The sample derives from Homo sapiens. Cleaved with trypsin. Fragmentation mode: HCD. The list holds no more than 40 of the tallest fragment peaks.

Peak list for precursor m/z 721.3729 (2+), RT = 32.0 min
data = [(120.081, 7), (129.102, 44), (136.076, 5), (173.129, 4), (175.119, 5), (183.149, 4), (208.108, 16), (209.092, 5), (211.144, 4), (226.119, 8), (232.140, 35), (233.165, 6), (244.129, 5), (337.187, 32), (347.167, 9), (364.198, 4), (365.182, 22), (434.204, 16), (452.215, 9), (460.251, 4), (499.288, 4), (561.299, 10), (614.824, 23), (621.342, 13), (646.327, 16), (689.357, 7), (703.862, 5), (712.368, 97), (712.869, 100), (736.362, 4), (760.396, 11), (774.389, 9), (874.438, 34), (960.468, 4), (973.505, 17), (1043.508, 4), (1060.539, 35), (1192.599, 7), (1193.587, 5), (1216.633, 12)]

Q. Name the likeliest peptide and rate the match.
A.
1. QPGVSVNAQTLDGR (firm)

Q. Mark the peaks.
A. 175.119 [y1], 208.108 [b2-H2O], 209.092 [b2-NH3], 226.119 [b2], 232.140 [y2], 244.129 [GVS internal], 347.167 [y3], 364.198 [b4-H2O], 365.182 [b4-NH3], 452.215 [b5-NH3], 460.251 [y4], 561.299 [y5], 689.357 [y6], 712.368 [prec-H2O^2], 712.869 [prec-H2O^2 isotope], 736.362 [b8-NH3], 760.396 [y7], 874.438 [y8], 973.505 [y9], 1043.508 [y10-NH3], 1060.539 [y10], 1192.599 [b12-H2O], 1193.587 [b12-NH3], 1216.633 [y12]

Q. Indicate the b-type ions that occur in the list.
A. b2.

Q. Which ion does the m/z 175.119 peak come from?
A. m/z 175.119, ion y1, the last residue (R), charge 1+.

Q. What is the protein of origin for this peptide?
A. Receptor-interacting serine/threonine-protein kinase 4 (RIPK4, P57078), residues 640 to 653.

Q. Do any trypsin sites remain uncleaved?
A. Missed cleavages: none.